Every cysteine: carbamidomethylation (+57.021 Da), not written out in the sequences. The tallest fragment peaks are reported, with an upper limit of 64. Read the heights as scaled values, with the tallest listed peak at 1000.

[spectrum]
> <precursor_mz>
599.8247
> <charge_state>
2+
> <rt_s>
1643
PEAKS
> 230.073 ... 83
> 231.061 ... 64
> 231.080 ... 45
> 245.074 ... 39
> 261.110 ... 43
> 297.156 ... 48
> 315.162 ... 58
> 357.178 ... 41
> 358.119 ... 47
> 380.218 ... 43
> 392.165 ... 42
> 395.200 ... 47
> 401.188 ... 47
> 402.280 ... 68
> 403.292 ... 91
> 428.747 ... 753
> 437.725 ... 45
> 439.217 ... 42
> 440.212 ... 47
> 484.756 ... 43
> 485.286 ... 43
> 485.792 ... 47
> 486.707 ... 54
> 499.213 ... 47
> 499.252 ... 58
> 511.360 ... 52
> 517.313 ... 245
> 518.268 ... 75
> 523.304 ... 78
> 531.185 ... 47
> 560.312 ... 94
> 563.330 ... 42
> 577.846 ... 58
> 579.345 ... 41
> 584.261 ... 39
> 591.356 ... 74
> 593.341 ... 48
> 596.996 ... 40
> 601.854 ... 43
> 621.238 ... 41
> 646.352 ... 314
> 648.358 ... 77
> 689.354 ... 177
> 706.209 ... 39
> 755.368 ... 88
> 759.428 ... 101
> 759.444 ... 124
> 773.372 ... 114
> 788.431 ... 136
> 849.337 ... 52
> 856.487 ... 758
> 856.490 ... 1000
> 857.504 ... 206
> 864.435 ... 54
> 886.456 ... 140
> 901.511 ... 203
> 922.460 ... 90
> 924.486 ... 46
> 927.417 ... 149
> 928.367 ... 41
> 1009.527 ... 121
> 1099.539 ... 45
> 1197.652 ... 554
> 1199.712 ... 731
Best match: DGGIPLEDVKR
Assignment confidence: 0.99
Modified residues: none | Molecular formula: C51H87N15O18 | Mass error: -0.4 ppm | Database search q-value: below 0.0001 | From protein: Antitoxin RelB3 (relB3, Q9A4F5) | Protein's organism: Caulobacter vibrioides | Neutral mass: 1197.635 Da | Order not fixed by the main ion series: D1-G3, V9-R11
Peak annotations: 230.073 b3, 315.162 y5-NH3(2+), 380.218 y6(2+), 402.280 y3, 428.747 y7(2+), 440.212 b5, 485.286 y8(2+), 485.792 y8(2+) M+1, 517.313 y4, 646.352 y5, 759.428 y6, 856.490 y7

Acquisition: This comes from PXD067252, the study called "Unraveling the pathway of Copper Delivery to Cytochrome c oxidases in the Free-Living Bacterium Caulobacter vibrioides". The sample derives from Caulobacter vibrioides NA1000. Washed cell pellets lysed by pressure disruption with 0.01% SDS; FASP with DTT/iodoacetamide and overnight trypsin digestion; nanoElute C18 25 cm nano-LC coupled to timsTOF Pro, DDA-PASEF, Mascot search. Experimental condition: strain: NA1000; material: whole cells. Enzyme: trypsin. Spectra were acquired on timsTOF Pro.